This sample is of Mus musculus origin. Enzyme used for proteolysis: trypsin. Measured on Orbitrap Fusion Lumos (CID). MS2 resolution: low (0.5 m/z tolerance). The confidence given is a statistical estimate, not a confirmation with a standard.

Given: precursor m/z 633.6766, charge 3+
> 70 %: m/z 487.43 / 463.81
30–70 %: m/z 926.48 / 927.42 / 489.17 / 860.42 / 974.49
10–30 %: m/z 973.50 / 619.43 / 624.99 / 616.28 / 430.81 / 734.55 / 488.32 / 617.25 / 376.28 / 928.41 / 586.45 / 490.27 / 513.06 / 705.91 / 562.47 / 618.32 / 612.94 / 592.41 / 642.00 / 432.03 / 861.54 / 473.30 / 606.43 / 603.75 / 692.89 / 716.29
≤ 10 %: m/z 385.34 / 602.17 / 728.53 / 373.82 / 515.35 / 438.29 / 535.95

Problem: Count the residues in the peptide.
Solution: Residue count: 15.

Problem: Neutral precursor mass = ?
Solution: Take the m/z, subtract 1.00728, multiply what remains by 3, and you get 1898.008 Da.

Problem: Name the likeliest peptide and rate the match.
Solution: [+229.1629]-TIAAC[+57.0215]NLPIVQGPC[+57.0215]R (confidence 99%)

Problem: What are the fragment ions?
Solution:
463.81: y8++
487.43: b7++
489.17: y4
490.27: y4 isotope
515.35: b3
535.95: b8++
586.45: b4
592.41: b9++
617.25: y5
642.00: b10++
692.89: y12++
705.91: b11++
716.29: y6
728.53: y13++
734.55: b12++
860.42: b6
861.54: b6 isotope
926.48: y8
973.50: b7

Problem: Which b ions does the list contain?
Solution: b3, b4, b6, b7, b8, b9, b10, b11 and b12.

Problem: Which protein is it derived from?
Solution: Protein AMBP (Ambp, Q07456), residues 282 to 296.